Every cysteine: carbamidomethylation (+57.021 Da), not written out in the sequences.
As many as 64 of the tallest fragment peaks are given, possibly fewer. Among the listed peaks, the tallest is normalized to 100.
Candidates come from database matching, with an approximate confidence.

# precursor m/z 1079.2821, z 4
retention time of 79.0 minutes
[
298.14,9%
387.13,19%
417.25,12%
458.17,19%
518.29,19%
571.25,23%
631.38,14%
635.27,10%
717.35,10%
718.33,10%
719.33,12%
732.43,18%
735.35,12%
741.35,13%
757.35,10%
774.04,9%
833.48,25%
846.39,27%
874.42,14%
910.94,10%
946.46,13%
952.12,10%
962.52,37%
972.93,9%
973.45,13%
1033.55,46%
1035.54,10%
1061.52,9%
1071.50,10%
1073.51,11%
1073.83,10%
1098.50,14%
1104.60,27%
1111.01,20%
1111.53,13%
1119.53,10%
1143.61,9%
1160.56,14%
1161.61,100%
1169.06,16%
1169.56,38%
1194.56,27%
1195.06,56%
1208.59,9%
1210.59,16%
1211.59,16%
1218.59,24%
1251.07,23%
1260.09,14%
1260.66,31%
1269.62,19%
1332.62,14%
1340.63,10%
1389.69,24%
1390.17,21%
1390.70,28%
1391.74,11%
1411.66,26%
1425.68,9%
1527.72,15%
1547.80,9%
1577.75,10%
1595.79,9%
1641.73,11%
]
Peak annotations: 417.25 is y_3 +ELR, 518.29 is y_4 +T, 631.38 is y_5 +L, 732.43 is y_6 +T, 833.48 is y_7 +T, 962.52 is y_8 +E, 1033.55 is y_9 +A, 1104.60 is y_10 +A, 1161.61 is y_11 +G, 1260.66 is y_12 +V, 1547.80 is y_15 +SAE, 757.35 is b_6, 1577.75 is b_12, 1119.53 is b_18^2+, 1169.06 is b_19^2+ +V, 1218.59 is b_20^2+ +V, 846.39 is b_21^3+ +T, 1194.56 is b_32^3+, 1143.61 is y_11-18, 1111.01 is b_18-17^2+, 1160.56 is b_19-17^2+, 1260.09 is b_21-18^2+, 1169.56 is b_19^2+ M+1
Peptide: NREELDKYWSQQIEESTTVVTTQSAEVGAAETTLTELR isolated at M+1
Reliability: 60%
Alternative assignments: NREELDKYWSQQIEESTTVVTTQ[Deamidated]SAEVGAAETTLTELR (20%); another sequence or form (20%)

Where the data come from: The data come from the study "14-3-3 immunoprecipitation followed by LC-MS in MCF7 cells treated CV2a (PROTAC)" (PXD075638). The sample was obtained from Homo sapiens. The peptides come from proteins digested with trypsin. Instrument used: Orbitrap Exploris 480. Fragmentation used: HCD.